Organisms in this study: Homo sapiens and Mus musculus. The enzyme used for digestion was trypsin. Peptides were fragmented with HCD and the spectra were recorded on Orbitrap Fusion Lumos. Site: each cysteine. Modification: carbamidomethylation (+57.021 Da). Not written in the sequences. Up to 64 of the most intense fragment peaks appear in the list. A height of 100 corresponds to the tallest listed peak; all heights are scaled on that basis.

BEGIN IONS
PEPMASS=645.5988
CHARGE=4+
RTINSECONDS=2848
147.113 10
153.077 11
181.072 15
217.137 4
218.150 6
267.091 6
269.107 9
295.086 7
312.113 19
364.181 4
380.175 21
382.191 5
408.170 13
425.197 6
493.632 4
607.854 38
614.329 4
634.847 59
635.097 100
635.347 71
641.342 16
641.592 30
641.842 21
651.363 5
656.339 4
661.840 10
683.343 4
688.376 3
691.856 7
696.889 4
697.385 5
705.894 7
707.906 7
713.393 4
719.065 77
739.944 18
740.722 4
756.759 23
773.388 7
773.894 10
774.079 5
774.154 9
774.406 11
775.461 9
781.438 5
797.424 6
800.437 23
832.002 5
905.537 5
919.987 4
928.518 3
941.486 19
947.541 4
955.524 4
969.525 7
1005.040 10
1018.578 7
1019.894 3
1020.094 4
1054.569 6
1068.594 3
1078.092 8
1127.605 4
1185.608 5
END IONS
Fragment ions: 147.113 = y1; 218.150 = y2; 947.541 = y8; 1018.578 = y9; 607.854 = y11++; 1078.092 = y20++; 719.065 = y20+++; 756.759 = y21+++; 800.437 = y22+++; 181.072 = b1; 312.113 = b2; 425.197 = b3; 683.343 = b12++; 153.077 = a1; 641.342 = precursor-NH3++++; 641.592 = precursor-NH3++++ isotope; 641.842 = precursor-NH3++++ 2nd isotope
Putative peptide: (carb)-HMLPTVLRMAGDPVANVRFNVAK
Est. probability: 35%
Neutral mass: 2578.366 Da